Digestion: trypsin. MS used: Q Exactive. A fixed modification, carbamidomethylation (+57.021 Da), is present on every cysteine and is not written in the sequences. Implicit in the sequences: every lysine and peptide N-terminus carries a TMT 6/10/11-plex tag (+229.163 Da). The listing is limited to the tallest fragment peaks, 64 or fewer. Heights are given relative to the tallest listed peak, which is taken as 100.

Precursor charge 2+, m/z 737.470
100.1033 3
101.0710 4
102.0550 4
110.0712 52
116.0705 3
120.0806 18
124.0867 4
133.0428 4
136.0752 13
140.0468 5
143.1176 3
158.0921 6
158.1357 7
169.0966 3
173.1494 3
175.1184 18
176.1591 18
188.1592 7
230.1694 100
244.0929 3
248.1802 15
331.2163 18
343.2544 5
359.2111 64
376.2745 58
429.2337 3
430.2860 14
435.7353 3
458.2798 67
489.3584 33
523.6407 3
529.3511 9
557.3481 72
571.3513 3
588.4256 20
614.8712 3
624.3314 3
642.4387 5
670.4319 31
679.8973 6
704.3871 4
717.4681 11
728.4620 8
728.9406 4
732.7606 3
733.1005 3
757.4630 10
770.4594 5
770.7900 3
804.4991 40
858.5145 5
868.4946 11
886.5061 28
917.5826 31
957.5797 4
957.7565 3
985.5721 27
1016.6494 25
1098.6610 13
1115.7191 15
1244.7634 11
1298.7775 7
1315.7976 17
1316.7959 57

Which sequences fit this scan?
EVVISEVLK
Confidence in the match: almost certain

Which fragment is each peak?
376.2745 = y1; 489.3584 = y2; 588.4256 = y3; 717.4681 = y4; 804.4991 = y5; 917.5826 = y6; 1016.6494 = y7; 1115.7191 = y8; 359.2111 = b1; 458.2798 = b2; 557.3481 = b3; 670.4319 = b4; 757.4630 = b5; 886.5061 = b6; 985.5721 = b7; 1098.6610 = b8; 868.4946 = b6-H2O; 331.2163 = a1; 430.2860 = a2; 529.3511 = a3; 642.4387 = a4; 858.5145 = a6; 957.5797 = a7; 728.4620 = precursor-H2O++; 429.2337 = VISE internal; 102.0550 = imm. E; 230.1694 = tag ion

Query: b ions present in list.
b1, b2, b3, b4, b5, b6, b7 and b8.

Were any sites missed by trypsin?
Zero.

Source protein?
Uncharacterized protein (NEMVEDRAFT_v1g237334, A7SKJ4), residues 191 to 199.